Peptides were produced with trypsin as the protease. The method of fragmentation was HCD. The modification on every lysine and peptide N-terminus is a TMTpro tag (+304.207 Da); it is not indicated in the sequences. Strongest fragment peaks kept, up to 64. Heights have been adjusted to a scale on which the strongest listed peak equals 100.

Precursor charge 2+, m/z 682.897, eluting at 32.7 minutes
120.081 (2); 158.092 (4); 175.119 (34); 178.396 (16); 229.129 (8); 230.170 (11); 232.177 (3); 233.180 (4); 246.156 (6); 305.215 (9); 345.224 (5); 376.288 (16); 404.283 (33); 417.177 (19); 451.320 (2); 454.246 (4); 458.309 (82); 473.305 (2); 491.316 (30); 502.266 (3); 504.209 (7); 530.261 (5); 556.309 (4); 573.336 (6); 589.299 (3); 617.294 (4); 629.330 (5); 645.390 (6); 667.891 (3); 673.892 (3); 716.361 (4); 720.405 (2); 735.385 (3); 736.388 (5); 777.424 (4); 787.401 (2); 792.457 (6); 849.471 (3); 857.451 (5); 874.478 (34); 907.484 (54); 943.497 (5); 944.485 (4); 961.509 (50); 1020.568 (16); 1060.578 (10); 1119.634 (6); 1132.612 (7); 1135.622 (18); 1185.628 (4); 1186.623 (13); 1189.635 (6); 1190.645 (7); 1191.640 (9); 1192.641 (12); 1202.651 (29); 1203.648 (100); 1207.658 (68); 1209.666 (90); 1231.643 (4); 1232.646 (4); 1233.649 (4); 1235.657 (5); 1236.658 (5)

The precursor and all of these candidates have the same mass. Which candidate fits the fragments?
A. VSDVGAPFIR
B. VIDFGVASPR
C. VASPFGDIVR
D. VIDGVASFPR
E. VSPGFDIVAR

The answer is VSPGFDIVAR, option E. Compare the matched b and y ions: 5 for A, 3 for B, 3 for C, 3 for D and 16 for E.

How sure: high, 99%
Matched peaks: immonium F (120.08), y1-NH3 (158.09), y1 (175.12), y2-NH3 (229.13), y2 (246.16), tag ion (305.22), y3 (345.22), a1 (376.29), b1 (404.28), int PGFD (417.18), y4 (458.31), b2-H2O (473.31), b2 (491.32), int PGFDI (530.26), y5-NH3 (556.31), y5 (573.34), int PGFDIV (629.33), b4 (645.39), precursor-H2O++ (673.89), y6 (720.41), y7 (777.42), b5 (792.46), y8-NH3 (857.45), y8 (874.48), b6 (907.48), y9-H2O (943.50), y9-NH3 (944.49), y9 (961.51), b7 (1020.57), b8 (1119.63)